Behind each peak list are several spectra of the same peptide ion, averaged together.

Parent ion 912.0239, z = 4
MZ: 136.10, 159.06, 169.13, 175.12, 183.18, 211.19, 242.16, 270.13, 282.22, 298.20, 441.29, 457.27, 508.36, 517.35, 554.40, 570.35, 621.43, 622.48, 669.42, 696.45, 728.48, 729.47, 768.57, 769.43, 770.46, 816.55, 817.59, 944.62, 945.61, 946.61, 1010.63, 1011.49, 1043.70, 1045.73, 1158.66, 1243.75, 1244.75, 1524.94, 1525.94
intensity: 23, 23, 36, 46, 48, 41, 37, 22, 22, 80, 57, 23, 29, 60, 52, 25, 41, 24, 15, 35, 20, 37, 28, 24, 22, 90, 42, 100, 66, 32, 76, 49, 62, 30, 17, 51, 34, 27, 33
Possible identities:
1) LQQAIAASNIPLSPLLFQQSPALSLVQSLVQTIR (prob. 90%)
Modified residues: none
Formula: C165H278N44O48
Calculated monoisotopic mass: 3644.0665 Da
Intensity explained: 58%
Residues whose order the peaks leave open: L1-Q2, Q3-A4, S8-I10, P11-S20, P21-L23, S24-L25, L29-V30, Q31-I33
Assigned peaks:
y8: 944.62
y7: 816.55
b10: 1010.63
y8 iso1: 945.61
y9: 1043.70
y4: 517.35
b4: 441.29
b5: 554.40
y11: 1243.75
b10 iso1: 1011.49
y1: 175.12
y7 iso1: 817.59
b2: 242.16
y6: 729.47
b7: 696.45
y11 iso1: 1244.75
y14: 1524.94

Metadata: Origin (species): Zea mays. Fragmentation: HCD. Fragment m/z values are accurate only to about 0.5.